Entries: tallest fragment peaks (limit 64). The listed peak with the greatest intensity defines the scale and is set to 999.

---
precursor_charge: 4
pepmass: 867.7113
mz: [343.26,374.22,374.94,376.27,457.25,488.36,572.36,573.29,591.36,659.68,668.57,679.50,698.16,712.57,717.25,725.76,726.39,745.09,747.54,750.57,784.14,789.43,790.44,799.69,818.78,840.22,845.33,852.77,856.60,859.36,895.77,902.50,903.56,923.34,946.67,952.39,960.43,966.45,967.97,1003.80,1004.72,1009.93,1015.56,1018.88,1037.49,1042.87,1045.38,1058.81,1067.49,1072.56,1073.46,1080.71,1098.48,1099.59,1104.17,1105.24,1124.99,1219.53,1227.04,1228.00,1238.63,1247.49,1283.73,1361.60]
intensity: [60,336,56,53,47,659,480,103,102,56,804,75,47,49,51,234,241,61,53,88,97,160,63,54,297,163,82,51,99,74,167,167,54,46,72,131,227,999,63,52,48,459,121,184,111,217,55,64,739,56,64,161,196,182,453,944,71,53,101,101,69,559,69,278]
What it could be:
1. [TMT6plex]-LNDGC[Carbamidomethyl]IIGFNVK[TMT6plex]IDDNMDLDRNTK[TMT6plex] (prob. 99%)
Mods: a TMT 6/10/11-plex tag on the N-terminus, carbamidomethylation on C5, a TMT 6/10/11-plex tag on K12 and a TMT 6/10/11-plex tag on K24 | Theoretical neutral mass: 3466.8157 Da | Bonds covered: 18 of 23 | Protein's organism: Saccharomyces cerevisiae | Order taken from the database: G4-C5, N16-D18, L19-D20, N22-T23
Ions assigned: 343.26 b1, 374.22 y4^2+, 376.27 y1, 457.25 b2, 488.36 y6^2+, 572.36 b3, 573.29 b3 13C, 591.36 y3, 668.57 y9^2+, 679.50 y13^3+, 712.57 y14^3+, 747.54 y4, 750.57 y15^3+, 789.43 b5, 790.44 b5 13C, 799.69 y16^3+, 818.78 y17^3+, 840.22 y12^2+, 856.60 y18^3+, 895.77 b12^2+, 902.50 b6, 903.56 b6 13C, 952.39 b13^2+, 966.45 y21^3+, 1009.93 b14^2+, 1015.56 b7, 1018.88 y13^2+, 1042.87 y23^3+, 1067.49 b15^2+, 1124.99 y15^2+, 1219.53 b9, 1227.04 y17^2+, 1247.49 b18^2+, 1283.73 y18^2+, 1361.60 b20^2+

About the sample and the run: The biological material was derived from Saccharomyces cerevisiae. Yeast proteome changes during the heat shock response were quantified with TMT 2-plex labelling to assess the precision of peptide-level quantitation using multinotch MS3. Each labelled mix combines two conditions, was fractionated by basic-pH reversed-phase chromatography, and was analysed as a series of fractions; three such experiments were run. The sample: run type: fraction series; method: TMT 2-plex, multinotch SPS-MS3, Orbitrap Fusion; fraction: super-fraction 9. Fragments were measured at unit resolution, so match them within 0.5 m/z.